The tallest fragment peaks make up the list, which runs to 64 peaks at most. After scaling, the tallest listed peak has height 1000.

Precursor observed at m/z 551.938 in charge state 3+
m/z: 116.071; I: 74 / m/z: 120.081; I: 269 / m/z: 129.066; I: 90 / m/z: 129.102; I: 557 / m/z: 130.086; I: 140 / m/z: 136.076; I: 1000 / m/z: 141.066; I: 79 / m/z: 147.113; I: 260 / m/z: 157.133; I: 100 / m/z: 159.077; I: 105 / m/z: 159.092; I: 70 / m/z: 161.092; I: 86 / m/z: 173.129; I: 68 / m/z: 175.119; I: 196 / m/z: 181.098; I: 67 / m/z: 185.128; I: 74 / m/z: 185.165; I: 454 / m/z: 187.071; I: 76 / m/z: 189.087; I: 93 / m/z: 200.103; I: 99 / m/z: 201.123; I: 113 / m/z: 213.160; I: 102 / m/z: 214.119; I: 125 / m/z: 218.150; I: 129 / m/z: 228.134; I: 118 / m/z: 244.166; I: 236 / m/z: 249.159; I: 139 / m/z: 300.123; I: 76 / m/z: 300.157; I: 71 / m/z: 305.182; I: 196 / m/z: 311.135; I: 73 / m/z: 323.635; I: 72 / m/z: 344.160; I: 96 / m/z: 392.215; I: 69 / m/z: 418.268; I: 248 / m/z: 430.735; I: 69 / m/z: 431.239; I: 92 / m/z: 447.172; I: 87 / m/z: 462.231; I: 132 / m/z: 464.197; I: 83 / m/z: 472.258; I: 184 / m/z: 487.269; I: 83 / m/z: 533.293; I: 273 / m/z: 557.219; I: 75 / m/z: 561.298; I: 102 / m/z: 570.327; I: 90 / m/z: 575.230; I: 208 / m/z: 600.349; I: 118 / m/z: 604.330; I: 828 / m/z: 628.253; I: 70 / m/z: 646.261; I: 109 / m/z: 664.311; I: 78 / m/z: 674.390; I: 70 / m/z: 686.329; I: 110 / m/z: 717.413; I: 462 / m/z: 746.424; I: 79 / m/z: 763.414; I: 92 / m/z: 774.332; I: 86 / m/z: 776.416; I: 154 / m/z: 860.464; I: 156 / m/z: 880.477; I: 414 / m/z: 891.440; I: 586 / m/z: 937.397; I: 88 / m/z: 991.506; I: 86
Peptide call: TSEEQAQYLADLSAK (confidence 0.99)
Monoisotopic mass: 1652.7893 Da; Cleavages seen: 11 of 14; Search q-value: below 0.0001; Measured neutral mass: 1652.792 Da
Peak labels: 129.102 = y1-H2O, 130.086 = y1-NH3, 136.076 = immonium Y, 141.066 = SA-H2O internal, 147.113 = y1, 157.133 = LA-CO internal, 159.077 = SA internal, 161.092 = a2, 185.128 = LA internal, 187.071 = AD internal, 189.087 = b2, 200.103 = QA internal, 201.123 = y2-NH3, 218.150 = y2, 300.157 = LAD internal, 305.182 = y3, 418.268 = y4, 447.172 = b4, 533.293 = y5, 557.219 = b5-H2O, 575.230 = b5, 604.330 = y6, 628.253 = b6-H2O, 717.413 = y7, 774.332 = b7, 880.477 = y8, 937.397 = b8, 991.506 = y9-NH3

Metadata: Sampled organism(s): Maribacter sp. MAR_2009_72. The sample: strain: MAR_2009_72 (DSM 29384); material: cells; medium: HaHa_100V with 0.3 g/L casamino acids; treatment: galactose; dose: 2 g/L; time: harvest at OD600 0.25. Digestion: trypsin. Spectra from Q Exactive HF, fragmentation method HCD.